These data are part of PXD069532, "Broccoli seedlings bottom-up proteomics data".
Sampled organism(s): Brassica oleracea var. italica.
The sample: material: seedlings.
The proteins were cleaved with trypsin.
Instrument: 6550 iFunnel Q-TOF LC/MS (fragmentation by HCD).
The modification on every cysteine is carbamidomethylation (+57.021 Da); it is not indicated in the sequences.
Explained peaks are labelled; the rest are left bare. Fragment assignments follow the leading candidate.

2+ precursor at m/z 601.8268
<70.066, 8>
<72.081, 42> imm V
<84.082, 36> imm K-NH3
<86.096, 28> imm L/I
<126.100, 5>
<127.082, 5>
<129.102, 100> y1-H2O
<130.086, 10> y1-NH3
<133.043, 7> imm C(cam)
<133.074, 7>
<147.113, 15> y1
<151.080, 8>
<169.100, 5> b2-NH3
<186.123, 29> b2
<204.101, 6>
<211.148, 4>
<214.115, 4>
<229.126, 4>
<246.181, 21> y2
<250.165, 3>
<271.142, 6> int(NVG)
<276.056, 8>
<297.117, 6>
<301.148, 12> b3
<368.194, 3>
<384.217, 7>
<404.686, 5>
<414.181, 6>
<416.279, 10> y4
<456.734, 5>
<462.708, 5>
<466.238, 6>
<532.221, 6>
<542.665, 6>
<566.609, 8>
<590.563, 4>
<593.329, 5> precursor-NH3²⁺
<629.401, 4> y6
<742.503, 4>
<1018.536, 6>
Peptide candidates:
- GKDCINVGIVK, firm
PTMs: only the fixed ones
Monoisotopic mass: 1201.6489 Da
Bonds covered: 6 of 10
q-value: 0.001
Protein match: Uncharacterized protein (BOLC9T55136H, A0A3P6DF70)
Position in protein: 164-174
Species: Brassica oleracea